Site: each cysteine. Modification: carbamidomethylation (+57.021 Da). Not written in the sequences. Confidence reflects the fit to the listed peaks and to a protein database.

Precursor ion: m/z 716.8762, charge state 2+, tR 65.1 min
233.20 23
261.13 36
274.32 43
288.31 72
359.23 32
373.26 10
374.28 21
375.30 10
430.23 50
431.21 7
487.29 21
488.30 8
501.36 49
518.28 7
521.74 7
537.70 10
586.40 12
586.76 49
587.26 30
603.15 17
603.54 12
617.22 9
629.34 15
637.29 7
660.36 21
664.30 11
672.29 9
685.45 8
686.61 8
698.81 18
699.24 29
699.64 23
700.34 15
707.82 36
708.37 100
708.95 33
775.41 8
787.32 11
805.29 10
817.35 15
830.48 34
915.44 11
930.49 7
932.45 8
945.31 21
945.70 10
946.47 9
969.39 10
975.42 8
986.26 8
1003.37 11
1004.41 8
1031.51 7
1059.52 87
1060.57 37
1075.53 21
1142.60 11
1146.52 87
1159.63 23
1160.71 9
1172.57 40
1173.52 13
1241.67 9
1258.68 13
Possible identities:
  IFINDNSQAGVVR: 99%
Error: -6.4 ppm
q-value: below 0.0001
Protein's organism: Prymnesium parvum
Neutral mass: 1431.738 Da
Stretches of unproven order: N6-S7
Identified fragments: {"274.32": "y(2)", "373.26": "y(3)", "430.23": "y(4)", "501.36": "y(5)", "629.34": "y(6)", "830.48": "y(8)", "1059.52": "y(10)", "1172.57": "y(11)", "586.76": "y(11)++", "660.36": "y(12)++", "261.13": "b(2)", "374.28": "b(3)", "488.30": "b(4)", "932.45": "b(8)", "1159.63": "b(11)", "1258.68": "b(12)", "586.40": "b(5)-NH3", "787.32": "b(7)-NH3", "915.44": "b(8)-NH3", "1142.60": "b(11)-NH3", "1241.67": "b(12)-NH3", "233.20": "a(2)", "708.37": "precursor-H2O++", "431.21": "y(4) isotope", "1160.71": "b(11) isotope", "1173.52": "y(11) isotope"}

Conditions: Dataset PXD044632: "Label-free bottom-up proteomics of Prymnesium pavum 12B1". Sample origin: Prymnesium parvum. Recorded for this sample: strain: 12B1; material: lyophilized cell pellet; extract: tryptic peptides (urea/SDS lysate). Peptides were produced with trypsin as the protease. These are CID spectra acquired on Orbitrap Fusion. Expect fragment mass errors of up to 0.5 m/z.